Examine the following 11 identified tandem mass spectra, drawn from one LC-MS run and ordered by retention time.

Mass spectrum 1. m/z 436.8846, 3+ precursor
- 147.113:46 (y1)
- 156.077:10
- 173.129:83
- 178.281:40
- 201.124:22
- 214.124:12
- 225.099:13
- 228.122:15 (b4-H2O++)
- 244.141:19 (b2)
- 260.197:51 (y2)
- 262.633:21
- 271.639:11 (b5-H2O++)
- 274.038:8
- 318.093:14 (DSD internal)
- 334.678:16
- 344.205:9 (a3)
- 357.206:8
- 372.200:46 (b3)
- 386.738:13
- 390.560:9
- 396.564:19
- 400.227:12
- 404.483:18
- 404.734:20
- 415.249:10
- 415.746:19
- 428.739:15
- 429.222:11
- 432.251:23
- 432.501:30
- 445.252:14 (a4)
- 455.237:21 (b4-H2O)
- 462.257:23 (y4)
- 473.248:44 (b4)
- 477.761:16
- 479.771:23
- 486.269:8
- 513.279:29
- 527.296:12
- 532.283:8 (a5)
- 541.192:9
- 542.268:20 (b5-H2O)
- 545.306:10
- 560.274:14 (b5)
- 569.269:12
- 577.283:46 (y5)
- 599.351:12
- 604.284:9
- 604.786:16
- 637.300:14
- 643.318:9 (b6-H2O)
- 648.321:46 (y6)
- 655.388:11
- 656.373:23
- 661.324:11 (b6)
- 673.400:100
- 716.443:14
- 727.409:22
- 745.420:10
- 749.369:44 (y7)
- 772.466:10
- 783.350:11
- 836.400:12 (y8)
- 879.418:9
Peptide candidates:
- RSQTSTADSDLK	very high
Mods: none
Precursor mass error: +0.2 ppm

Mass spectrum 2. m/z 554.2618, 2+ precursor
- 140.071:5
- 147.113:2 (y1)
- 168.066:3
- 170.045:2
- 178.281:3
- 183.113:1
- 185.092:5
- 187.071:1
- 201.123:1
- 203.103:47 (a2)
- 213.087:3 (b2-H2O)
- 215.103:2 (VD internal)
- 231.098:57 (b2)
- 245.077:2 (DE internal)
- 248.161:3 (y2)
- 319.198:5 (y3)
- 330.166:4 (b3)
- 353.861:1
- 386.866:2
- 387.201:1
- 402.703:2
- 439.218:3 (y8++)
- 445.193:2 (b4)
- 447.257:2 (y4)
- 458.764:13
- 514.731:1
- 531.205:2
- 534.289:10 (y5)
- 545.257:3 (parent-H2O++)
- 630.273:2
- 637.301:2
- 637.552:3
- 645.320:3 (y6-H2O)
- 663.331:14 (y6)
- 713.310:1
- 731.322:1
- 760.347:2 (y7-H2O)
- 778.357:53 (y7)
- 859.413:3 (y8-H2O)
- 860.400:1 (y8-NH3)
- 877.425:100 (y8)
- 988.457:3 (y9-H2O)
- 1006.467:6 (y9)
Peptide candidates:
- TEVDESQATK	very high
Mods: none
Precursor mass error: -0.1 ppm
Source protein: Disks large-associated protein 5 (DLGAP5, Q15398)

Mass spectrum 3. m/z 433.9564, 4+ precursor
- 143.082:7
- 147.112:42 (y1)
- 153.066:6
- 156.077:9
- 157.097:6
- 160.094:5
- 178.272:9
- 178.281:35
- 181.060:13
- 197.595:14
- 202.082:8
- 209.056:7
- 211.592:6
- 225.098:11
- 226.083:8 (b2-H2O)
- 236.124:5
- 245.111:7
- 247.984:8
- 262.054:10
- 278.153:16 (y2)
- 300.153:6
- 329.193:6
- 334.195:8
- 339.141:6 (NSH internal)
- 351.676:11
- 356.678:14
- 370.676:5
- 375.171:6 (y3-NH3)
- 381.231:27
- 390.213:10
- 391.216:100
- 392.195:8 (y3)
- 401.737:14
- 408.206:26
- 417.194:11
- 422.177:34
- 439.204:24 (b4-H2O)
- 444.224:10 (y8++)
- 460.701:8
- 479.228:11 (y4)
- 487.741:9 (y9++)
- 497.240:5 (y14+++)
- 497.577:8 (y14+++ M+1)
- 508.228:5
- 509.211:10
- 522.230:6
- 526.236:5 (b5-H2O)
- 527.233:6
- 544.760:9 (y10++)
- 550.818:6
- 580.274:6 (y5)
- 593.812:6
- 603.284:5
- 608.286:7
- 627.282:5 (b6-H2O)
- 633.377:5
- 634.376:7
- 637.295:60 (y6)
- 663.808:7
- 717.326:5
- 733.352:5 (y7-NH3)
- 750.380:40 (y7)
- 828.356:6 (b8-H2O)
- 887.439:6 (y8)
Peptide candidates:
- ENGRSTNSHLGTSNMK	very high
Mods: none
Precursor mass error: +0.4 ppm
Source protein: Replication factor C subunit 1 (RFC1, P35251)

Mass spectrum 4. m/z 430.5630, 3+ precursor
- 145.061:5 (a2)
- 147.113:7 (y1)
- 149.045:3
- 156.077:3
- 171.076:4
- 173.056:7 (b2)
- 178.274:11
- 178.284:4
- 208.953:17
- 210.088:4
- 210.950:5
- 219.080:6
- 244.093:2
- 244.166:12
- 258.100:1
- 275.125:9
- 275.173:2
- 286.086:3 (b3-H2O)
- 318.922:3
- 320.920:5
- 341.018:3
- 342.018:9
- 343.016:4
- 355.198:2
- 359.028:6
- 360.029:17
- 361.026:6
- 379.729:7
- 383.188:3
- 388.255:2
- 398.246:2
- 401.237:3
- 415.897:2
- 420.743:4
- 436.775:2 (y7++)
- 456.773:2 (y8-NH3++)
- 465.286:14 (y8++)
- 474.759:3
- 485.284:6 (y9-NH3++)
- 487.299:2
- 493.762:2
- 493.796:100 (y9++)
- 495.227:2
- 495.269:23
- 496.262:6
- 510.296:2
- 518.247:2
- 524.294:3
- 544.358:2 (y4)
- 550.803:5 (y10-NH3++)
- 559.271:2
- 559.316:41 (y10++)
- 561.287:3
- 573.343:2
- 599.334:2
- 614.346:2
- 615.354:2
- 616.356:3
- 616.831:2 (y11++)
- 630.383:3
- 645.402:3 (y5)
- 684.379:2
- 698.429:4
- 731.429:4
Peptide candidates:
- GDMGGARTLQRK	very high
Mods: none
Precursor mass error: +0.1 ppm
Source protein: Semaphorin-4C (SEMA4C, Q9C0C4)

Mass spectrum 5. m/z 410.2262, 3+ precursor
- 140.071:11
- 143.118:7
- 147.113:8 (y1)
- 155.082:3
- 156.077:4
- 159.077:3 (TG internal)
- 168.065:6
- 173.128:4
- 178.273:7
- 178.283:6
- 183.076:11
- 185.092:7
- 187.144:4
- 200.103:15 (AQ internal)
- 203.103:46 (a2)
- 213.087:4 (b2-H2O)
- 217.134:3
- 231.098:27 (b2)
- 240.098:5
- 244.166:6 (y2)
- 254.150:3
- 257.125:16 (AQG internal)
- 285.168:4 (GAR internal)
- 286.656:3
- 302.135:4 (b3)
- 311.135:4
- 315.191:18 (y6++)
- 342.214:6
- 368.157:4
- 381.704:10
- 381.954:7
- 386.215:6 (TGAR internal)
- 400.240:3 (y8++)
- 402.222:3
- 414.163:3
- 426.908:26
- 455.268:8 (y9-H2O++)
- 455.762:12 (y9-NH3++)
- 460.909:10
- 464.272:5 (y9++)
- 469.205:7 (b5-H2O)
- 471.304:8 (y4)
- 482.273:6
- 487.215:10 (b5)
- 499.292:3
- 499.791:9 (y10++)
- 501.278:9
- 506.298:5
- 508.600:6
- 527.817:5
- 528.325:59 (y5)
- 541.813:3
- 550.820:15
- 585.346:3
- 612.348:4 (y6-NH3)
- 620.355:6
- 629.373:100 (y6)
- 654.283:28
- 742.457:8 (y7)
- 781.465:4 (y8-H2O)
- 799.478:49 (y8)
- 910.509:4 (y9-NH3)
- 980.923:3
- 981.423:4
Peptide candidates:
- TEAQGITGARPK	very high
Mods: none
Precursor mass error: -0.3 ppm
Source protein: G-protein coupled receptor-associated sorting protein 2 (GPRASP2, Q96D09)

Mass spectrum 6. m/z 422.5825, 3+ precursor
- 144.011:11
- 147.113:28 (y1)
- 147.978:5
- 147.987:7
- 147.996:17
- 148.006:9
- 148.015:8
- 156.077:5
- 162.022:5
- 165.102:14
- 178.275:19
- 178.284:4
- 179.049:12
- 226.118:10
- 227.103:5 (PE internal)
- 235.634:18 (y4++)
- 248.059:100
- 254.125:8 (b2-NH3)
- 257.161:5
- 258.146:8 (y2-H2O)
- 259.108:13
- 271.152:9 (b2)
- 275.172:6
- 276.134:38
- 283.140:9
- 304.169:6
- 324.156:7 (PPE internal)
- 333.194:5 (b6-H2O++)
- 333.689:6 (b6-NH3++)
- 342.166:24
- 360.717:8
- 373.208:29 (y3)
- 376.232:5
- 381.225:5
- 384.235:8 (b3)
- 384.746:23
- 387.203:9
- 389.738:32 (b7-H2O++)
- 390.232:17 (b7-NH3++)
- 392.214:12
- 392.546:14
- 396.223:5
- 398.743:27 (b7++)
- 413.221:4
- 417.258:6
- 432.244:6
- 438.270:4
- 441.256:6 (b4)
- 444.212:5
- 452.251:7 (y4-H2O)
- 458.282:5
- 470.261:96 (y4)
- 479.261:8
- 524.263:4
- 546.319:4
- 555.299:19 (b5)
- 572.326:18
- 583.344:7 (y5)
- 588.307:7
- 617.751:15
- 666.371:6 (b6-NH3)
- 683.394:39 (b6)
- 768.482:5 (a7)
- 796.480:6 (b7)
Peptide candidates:
- NRIGNKLPPEK	very high
Mods: none
Precursor mass error: +0.4 ppm

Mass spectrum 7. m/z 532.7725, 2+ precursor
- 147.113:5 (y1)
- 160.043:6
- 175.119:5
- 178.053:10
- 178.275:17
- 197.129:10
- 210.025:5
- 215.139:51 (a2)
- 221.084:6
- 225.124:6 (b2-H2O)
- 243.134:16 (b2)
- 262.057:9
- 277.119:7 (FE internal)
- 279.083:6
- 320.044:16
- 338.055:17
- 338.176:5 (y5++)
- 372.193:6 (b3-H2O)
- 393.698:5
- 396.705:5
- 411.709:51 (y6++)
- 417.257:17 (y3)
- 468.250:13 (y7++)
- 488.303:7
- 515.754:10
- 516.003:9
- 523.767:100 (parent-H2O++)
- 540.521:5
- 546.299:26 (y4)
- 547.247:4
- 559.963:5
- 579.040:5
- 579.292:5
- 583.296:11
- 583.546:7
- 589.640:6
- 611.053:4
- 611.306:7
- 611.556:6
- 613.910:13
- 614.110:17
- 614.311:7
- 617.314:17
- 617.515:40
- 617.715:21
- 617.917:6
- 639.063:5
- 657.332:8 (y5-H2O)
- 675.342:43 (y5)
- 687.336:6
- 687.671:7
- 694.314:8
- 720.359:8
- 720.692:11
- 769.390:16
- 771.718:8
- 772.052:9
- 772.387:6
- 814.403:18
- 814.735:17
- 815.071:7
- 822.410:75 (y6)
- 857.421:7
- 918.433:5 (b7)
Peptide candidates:
- ELFEENRK	very high
Mods: none
Precursor mass error: +0.6 ppm
Source protein: Protein TASOR (TASOR, Q9UK61)

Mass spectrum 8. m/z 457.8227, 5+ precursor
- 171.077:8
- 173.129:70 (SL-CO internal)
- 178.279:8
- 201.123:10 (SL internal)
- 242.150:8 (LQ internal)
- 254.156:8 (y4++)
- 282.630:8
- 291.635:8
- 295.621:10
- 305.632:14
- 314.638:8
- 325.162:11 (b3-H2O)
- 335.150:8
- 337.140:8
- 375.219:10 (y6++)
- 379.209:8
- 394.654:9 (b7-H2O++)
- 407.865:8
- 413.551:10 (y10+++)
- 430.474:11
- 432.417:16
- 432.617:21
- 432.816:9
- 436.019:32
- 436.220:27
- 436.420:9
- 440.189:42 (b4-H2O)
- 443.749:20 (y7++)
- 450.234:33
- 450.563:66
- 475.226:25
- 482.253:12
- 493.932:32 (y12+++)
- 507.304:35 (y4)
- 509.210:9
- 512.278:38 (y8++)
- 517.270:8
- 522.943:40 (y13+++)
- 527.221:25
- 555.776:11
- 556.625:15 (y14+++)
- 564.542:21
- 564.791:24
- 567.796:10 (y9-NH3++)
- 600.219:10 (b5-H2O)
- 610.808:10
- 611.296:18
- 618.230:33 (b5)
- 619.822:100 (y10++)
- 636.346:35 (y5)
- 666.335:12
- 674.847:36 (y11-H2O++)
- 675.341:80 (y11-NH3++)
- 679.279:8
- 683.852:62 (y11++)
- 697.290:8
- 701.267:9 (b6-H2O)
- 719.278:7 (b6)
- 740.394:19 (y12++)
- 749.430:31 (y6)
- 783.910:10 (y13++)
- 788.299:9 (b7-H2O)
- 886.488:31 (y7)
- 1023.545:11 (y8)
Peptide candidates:
- ERGDC[+57.0215]TSLQSQHHLEGFRK	very high
Mods: carbamidomethylation on C5
Precursor mass error: +0.2 ppm
Source protein: Ubiquitin carboxyl-terminal hydrolase 53 (USP53, Q70EK8)

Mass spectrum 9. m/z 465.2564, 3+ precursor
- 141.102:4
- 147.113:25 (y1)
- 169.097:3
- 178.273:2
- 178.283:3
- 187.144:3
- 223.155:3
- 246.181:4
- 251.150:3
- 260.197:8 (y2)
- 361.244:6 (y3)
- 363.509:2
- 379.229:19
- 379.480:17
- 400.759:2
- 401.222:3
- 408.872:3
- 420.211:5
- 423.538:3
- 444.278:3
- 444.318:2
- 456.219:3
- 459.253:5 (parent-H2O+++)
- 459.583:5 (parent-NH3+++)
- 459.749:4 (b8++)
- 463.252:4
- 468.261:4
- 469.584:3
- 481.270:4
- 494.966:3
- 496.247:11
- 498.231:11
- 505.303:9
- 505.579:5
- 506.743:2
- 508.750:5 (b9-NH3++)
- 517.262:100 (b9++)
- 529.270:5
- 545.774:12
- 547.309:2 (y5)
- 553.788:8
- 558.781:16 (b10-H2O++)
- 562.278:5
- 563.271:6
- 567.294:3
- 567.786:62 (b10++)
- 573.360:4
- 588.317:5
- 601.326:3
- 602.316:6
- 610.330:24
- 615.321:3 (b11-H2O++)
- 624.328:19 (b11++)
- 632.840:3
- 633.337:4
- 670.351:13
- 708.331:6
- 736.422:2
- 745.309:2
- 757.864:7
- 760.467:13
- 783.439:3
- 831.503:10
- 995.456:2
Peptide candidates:
- NSRRVSFADTIK	high
Mods: none
Precursor mass error: +0.0 ppm
Source protein: Outer kinetochore KNL1 complex subunit KNL1 (KNL1, Q8NG31)

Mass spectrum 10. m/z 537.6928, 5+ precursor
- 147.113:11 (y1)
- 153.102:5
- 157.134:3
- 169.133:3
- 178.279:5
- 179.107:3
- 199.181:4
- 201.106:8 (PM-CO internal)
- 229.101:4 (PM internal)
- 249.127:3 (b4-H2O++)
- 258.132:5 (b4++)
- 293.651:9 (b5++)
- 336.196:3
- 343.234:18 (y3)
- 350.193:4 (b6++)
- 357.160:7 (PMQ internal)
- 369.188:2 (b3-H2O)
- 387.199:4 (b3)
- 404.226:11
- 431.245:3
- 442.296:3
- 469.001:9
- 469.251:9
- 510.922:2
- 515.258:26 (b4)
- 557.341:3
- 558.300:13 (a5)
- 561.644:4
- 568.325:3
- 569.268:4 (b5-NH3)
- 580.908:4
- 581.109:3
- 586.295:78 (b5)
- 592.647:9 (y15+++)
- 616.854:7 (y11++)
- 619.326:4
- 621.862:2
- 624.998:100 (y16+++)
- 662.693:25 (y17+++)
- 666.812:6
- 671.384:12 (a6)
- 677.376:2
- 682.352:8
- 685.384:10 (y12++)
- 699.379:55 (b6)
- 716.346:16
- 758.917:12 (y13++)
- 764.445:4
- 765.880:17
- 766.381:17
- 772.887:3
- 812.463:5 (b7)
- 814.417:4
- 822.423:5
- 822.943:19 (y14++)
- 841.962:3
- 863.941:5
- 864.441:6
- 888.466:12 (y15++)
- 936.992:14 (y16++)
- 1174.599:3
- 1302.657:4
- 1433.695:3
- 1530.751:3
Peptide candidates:
- RETQAILPMQFHSFDRSVVVPVK	very high
Mods: none
Precursor mass error: +0.3 ppm
Source protein: Neurobeachin (NBEA, Q8NFP9)

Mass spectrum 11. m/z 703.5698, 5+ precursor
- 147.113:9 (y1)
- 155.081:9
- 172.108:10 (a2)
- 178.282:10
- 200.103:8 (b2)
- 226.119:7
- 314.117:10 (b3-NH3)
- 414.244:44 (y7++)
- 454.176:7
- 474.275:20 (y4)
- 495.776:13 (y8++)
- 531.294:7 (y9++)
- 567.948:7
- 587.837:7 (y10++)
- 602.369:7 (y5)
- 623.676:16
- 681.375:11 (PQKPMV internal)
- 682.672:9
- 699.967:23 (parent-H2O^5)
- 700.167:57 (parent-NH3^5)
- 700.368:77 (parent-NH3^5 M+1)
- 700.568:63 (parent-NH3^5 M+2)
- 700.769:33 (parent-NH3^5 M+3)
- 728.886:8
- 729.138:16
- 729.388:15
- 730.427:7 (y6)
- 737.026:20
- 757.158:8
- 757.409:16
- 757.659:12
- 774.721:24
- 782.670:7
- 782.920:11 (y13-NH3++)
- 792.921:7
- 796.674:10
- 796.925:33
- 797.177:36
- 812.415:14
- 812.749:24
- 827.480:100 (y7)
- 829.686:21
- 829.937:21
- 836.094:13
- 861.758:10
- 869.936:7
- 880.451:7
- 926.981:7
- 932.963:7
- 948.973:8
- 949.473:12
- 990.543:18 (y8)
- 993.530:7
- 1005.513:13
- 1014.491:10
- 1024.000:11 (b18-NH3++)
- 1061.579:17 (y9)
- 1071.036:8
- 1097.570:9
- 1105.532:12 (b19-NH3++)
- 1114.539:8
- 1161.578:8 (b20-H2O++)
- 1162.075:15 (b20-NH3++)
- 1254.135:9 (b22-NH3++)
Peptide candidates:
- QAMGTIGYNQRNRIDTLMYLLAYPQKPMVK	high
Mods: none
Precursor mass error: +0.9 ppm

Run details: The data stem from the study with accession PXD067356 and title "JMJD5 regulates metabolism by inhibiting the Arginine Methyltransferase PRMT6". The study covers Homo sapiens and Mus musculus. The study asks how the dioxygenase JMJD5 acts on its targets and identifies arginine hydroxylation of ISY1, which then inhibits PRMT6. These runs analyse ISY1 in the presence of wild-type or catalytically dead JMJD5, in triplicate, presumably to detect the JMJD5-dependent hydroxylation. Conditions of this sample: genotype: JMJD5 catalytically dead mutant. Peptides were produced with trypsin as the protease. Mass spectrometer: Orbitrap Fusion Lumos. Fragmentation method: HCD.